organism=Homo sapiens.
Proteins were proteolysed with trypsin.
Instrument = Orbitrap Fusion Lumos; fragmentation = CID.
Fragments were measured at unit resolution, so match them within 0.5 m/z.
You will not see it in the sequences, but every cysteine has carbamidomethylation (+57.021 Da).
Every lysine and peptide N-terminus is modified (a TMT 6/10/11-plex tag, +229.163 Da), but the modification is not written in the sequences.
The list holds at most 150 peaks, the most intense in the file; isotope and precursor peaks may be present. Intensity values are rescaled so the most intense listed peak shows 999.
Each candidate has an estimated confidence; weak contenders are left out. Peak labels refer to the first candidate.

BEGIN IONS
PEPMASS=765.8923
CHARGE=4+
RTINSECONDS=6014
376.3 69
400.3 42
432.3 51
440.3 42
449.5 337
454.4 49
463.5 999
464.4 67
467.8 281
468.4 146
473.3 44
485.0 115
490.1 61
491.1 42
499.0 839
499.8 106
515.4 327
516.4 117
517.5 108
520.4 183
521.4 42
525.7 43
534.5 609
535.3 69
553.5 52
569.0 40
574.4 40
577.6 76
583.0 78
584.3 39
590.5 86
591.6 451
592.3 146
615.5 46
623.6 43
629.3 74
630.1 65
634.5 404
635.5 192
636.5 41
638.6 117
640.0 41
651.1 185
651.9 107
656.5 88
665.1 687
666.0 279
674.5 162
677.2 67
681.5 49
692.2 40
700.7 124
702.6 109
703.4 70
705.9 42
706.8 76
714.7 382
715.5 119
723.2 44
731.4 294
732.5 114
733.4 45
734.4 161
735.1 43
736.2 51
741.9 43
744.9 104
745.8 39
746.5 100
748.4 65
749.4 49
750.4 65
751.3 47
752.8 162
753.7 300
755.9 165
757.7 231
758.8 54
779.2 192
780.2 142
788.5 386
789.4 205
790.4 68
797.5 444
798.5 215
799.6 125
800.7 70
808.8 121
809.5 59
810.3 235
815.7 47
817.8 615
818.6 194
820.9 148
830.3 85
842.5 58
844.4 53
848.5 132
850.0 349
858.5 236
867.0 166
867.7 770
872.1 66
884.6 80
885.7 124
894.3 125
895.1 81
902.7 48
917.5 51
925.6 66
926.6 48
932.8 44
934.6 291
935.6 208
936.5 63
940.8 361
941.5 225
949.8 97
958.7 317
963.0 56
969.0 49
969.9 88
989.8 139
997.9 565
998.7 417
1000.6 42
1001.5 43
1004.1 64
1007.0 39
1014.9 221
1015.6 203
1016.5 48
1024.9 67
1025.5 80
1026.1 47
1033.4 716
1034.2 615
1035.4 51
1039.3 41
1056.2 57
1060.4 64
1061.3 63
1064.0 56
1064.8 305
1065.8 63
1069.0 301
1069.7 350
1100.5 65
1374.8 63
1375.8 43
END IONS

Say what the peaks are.
  376.3 y1
  520.4 y3
  634.5 y4
  797.5 y5
  934.6 y6
  467.8 y6 2+
  702.6 y10 2+
  817.8 y12 2+
  940.8 y14 2+
  997.9 y15 2+
  1069.0 y17 2+
  400.3 b2
  515.4 b3
  731.4 b5
  788.5 b6
  925.6 b7
  499.0 b8 2+
  534.5 b9 2+
  591.6 b10 2+
  665.1 b11 2+
  714.7 b12 2+
  779.2 b13 2+
  1014.9 b17 2+
  917.5 y6-NH3
  1015.6 y7-H2O
  463.5 y2 or b7 2+
  867.0 y13 2+ or b22 3+
  1033.4 y16 2+ or y7
  516.4 b3 M+1
  521.4 y3 M+1
  635.5 y4 M+1
  732.5 b5 M+1
  789.4 b6 M+1
  798.5 y5 M+1
  926.6 b7 M+1
  935.6 y6 M+1
  1016.5 y7-H2O M+1

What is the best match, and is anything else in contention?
{"GIDSEGHAANFVETEQIVHYNGSK": 0.99}

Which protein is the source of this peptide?
Phosphatidylinositol-3-phosphatase SAC1 (SACM1L, Q9NTJ5), residues 227 to 250.

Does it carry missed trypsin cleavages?
The peptide contains none.

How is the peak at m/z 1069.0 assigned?
The ion at m/z 1069.0 is y17 2+, corresponding to the last 17 residues (AANFVETEQIVHYNGSK), charge 2+.

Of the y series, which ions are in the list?
y1, y3, y4, y5, y6, y10, y12, y14, y15 and y17.